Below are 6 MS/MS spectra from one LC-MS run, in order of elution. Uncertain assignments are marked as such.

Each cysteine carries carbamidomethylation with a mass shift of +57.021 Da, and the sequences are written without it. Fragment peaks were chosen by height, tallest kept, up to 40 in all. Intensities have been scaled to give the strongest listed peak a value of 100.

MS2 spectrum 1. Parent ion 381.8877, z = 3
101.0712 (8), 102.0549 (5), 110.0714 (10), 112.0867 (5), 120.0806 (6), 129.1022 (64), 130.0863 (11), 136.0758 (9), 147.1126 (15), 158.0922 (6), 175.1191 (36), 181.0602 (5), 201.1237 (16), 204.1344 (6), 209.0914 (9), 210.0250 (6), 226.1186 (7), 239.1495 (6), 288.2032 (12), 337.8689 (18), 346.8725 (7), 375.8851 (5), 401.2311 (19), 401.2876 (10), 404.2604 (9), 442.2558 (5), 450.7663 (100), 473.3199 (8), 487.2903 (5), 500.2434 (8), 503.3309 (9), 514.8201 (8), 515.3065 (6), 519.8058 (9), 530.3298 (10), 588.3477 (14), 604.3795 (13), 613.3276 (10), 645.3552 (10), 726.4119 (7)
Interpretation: GVSQAILDGKR (40%) / another sequence or form (60%)
Fragment assignments: 101.0712: Q immonium, 112.0867: R-NH3 immonium, 129.1022: a2, 158.0922: y1-NH3, 175.1191: y1, 226.1186: b3-H2O, 375.8851: precursor-H2O³⁺, 442.2558: y8-NH3²⁺, 450.7663: y8²⁺, 588.3477: y5

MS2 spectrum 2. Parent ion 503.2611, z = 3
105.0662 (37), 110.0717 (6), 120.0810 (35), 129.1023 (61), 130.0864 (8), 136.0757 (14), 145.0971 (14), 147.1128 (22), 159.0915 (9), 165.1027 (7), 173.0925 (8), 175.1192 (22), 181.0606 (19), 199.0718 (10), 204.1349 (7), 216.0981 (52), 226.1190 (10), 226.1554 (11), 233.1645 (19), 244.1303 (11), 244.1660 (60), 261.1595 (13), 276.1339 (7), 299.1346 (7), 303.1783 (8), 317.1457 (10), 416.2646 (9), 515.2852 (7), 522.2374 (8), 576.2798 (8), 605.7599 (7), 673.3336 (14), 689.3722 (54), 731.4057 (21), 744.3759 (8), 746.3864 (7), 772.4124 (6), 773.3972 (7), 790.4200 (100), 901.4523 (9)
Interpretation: not identified

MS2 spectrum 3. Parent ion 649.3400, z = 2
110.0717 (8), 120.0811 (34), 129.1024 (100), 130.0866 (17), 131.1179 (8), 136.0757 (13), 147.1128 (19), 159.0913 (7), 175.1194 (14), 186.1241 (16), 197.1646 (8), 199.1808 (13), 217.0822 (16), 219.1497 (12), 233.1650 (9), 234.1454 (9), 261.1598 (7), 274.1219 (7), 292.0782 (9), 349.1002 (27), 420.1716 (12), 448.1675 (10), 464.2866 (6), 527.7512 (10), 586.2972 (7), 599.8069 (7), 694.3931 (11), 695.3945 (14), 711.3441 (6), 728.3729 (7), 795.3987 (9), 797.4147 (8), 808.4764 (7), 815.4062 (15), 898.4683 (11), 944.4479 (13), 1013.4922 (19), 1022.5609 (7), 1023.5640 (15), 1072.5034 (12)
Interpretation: KGDSIHEGDVIK (65%) / another sequence or form (35%)
Fragment assignments: 110.0717: H immonium, 129.1024: y1-H2O, 130.0866: y1-NH3, 147.1128: y1, 186.1241: b2, 797.4147: y7
Likely also present: ILQESGYIYGR/2 at m/z 649.84, with 175.1194: y1, 728.3729: y6, 815.4062: y7, 944.4479: y8, 1072.5034: y9

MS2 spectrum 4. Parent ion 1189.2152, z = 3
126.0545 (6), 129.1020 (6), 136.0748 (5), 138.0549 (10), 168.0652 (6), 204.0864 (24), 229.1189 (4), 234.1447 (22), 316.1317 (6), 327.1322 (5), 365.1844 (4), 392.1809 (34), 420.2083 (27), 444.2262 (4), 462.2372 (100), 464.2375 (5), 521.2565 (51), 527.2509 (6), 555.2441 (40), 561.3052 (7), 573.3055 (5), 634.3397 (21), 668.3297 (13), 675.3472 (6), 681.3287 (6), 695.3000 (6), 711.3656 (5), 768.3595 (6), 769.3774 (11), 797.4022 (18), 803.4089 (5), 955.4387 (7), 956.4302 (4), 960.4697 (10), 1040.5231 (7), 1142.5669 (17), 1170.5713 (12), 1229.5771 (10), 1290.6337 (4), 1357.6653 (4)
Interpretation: no confident match

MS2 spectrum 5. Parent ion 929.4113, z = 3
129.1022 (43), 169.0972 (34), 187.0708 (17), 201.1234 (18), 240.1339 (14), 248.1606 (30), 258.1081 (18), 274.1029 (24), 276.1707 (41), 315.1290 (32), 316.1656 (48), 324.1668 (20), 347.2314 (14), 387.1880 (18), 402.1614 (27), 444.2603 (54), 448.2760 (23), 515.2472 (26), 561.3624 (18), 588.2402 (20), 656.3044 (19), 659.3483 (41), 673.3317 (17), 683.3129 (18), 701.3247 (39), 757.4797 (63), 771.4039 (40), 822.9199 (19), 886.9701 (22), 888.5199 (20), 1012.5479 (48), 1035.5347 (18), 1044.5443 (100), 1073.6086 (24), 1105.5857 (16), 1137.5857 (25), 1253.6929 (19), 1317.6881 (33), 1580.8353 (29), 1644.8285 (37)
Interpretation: no confident match

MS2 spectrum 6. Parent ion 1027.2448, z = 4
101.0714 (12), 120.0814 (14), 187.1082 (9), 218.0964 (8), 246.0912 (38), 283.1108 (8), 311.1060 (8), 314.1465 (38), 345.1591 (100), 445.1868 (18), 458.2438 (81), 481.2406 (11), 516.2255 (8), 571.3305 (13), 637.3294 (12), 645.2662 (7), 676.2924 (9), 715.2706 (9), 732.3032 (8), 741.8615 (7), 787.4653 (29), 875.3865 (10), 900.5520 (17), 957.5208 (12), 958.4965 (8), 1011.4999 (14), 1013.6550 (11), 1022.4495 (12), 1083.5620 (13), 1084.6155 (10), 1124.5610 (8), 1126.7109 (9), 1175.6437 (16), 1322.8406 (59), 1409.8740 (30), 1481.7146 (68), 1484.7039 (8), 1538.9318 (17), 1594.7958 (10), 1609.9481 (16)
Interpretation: unassigned
Part of the spectrum fits: NMVIIPEMIGSMVGVYNGK/2 at m/z 1026.52, with 246.0912: b2, 345.1591: b3, 458.2438: b4, 481.2406: y4, 571.3305: b5, 637.3294: y6, 1481.7146: y14, 1594.7958: y15

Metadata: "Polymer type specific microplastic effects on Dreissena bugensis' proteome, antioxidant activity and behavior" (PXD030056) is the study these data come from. This sample is of Dreissena rostriformis bugensis origin. Enzymatic digestion was performed using trypsin. The mass spectrometer used for acquisition was Q Exactive HF-X.